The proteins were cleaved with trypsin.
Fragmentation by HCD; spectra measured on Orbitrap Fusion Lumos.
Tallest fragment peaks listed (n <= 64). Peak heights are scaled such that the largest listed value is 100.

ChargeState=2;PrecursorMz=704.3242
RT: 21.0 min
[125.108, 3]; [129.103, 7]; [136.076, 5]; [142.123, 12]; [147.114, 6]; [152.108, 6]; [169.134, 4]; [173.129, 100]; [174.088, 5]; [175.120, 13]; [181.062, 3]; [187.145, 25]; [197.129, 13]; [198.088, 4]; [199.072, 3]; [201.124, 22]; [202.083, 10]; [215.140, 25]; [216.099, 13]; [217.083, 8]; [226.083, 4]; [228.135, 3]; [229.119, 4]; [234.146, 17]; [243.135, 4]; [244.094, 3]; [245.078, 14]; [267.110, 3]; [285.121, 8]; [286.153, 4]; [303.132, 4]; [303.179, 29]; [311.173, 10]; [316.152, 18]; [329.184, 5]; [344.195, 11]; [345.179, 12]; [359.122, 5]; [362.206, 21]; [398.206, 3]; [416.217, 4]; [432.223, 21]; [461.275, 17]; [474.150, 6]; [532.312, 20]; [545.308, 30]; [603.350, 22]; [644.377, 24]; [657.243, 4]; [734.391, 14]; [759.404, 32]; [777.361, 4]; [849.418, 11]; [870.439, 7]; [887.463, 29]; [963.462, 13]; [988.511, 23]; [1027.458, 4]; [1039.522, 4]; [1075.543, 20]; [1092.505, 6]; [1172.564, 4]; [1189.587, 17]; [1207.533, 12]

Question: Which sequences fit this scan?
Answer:
* SLDENDMAAVQSK [99%]

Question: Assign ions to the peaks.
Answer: 129.103 -> y1-H2O, 147.114 -> y1, 173.129 -> a2, 201.124 -> b2, 234.146 -> y2, 316.152 -> b3, 344.195 -> y3-H2O, 345.179 -> y3-NH3, 359.122 -> int DEN, 362.206 -> y3, 461.275 -> y4, 474.150 -> int DEND, 532.312 -> y5, 603.350 -> y6, 657.243 -> b6-NH3, 734.391 -> y7, 849.418 -> y8, 963.462 -> y9, 1092.505 -> y10, 1207.533 -> y11

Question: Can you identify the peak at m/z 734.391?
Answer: That peak, m/z 734.391, is y7: the last 7 residues (MAAVQSK), charge 1+.